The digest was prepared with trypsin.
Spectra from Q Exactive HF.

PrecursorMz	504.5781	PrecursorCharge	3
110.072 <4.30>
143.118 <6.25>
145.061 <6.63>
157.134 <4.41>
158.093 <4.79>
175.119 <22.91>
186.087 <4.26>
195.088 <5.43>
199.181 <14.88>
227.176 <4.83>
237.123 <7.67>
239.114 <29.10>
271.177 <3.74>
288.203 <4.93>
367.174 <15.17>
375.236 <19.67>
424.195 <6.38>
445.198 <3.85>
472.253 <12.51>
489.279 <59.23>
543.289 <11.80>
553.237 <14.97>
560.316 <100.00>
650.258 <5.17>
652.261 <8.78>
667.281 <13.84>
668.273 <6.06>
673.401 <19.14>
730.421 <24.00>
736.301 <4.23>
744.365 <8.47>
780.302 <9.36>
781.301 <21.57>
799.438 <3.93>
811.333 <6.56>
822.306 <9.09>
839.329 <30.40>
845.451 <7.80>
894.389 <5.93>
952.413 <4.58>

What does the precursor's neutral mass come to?
Multiplying (m/z − 1.00728) by 3 gives a neutral mass of 1510.712 Da.

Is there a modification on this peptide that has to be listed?
Yes. The peptide carries the following: deamidation on N7.

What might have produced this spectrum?
THQGENN[+0.9840]GLANSIR - good

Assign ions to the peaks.
| m/z | ion |
|---|---|
| 110.072 | Imm-H |
| 158.093 | y1-NH3 |
| 175.119 | y1 |
| 186.087 | int QG |
| 239.114 | b2 |
| 271.177 | y2-NH3 |
| 288.203 | y2 |
| 367.174 | b3 |
| 375.236 | y3 |
| 424.195 | b4 |
| 472.253 | y4-NH3 |
| 489.279 | y4 |
| 543.289 | y5-NH3 |
| 553.237 | b5 |
| 560.316 | y5 |
| 650.258 | b6-NH3 |
| 667.281 | b6 |
| 673.401 | y6 |
| 730.421 | y7 |
| 811.333 | a8 |
| 822.306 | b8-NH3 |
| 839.329 | b8 |
| 845.451 | y8 |
| 952.413 | b9 |

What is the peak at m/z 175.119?
The peak at m/z 175.119 belongs to y1, i.e. the last residue (R), charge 1+.

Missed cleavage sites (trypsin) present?
Count: 0.

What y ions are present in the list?
y1, y2, y3, y4, y5, y6, y7 and y8.